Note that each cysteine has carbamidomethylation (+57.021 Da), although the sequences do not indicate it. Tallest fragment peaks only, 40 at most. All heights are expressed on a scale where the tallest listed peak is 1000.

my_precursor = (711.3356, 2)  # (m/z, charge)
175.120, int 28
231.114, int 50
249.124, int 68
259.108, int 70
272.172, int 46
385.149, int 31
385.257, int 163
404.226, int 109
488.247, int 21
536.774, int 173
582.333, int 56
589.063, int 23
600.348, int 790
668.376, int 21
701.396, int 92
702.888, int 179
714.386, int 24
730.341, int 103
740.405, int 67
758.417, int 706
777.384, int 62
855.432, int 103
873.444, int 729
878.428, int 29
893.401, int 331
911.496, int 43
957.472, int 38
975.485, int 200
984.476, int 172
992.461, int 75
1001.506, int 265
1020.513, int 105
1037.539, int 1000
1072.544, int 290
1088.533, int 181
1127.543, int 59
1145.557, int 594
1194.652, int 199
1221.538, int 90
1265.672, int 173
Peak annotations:
m/z 175.120: y1
m/z 404.226: y4
m/z 600.348: y6
m/z 701.396: y7
m/z 758.417: y8
m/z 873.444: y9
m/z 1001.506: y10
m/z 1088.533: y11
m/z 1145.557: y12
m/z 582.333: y6-H2O
m/z 740.405: y8-H2O
m/z 855.432: y9-H2O
m/z 984.476: y10-NH3
m/z 1127.543: y12-H2O
m/z 259.108: b2-H2O
m/z 249.124: a2
Likeliest peptide: EFGSQDGTPVGTAR (confident, 99%)
Molecular formula: C59H92N18O23
Precursor error: -1.1 ppm
Intensity explained: 54%
Backbone bonds with an ion: 9 of 13
Source protein: Uncharacterized protein (BN1205_062960, V4ZEN8)
Residues: 714-727
Neutral mass: 1420.657 Da

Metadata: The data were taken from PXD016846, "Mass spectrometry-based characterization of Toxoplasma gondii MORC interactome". The study covers Toxoplasma gondii RH and Toxoplasma gondii PRU. Recorded for this sample: genotype: HA-Flag-tagged MORC, ku80 knockout; material: parasite cell extract, affinity purified eluate gel band; treatment: anti-FLAG pull-down of MORC. The protease used was trypsin.